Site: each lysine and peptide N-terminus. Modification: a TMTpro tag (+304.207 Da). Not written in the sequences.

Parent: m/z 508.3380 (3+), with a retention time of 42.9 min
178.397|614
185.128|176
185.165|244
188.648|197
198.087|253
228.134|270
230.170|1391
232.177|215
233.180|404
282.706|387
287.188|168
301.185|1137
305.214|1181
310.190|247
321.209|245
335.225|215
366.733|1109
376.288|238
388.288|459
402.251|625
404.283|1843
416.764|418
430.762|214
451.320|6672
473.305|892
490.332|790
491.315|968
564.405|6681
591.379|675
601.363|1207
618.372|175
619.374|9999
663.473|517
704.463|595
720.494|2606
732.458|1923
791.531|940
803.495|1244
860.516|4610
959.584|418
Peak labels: 451.32 [y1 +K] | 564.41 [y2 +L] | 282.71 [y2++] | 663.47 [y3 +V] | 720.49 [y4 +G] | 791.53 [y5 +A] | 404.28 [b1 +V] | 491.32 [b2 +S] | 619.37 [b3 +Q] | 732.46 [b4 +I] | 803.50 [b5 +A] | 860.52 [b6 +G] | 959.58 [b7 +V] | 473.31 [b2-H2O] | 601.36 [b3-H2O] | 376.29 [a1] | 591.38 [a3] | 704.46 [a4] | 185.13 [internal IA] | 228.13 [internal AGV] | 305.21 [intact tag]
Peptide candidates:
  VSQIAGVLK, 0.90
Modified residues: only the fixed ones; Formula: C57[13C]14H125N13[15N]4O18; Monoisotopic mass: 1521.9740 Da; Share of listed intensity explained: 83%; Bonds covered: 8 of 8; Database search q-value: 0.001; Protein: Acetyl-coenzyme A synthetase 2 (ACS2, P52910); Residues: 132-140; Organism: Saccharomyces cerevisiae

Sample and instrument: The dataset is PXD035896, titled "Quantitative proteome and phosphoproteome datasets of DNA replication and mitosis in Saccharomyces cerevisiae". The sample was taken from Saccharomyces cerevisiae. Conditions of this sample: strain: W303; material: cells; genotype: wild type; medium: YEPD (yeast extract, peptone, glucose); method: TMT isobaric labelling. The proteins were cleaved with trypsin. Peptides were fragmented with HCD.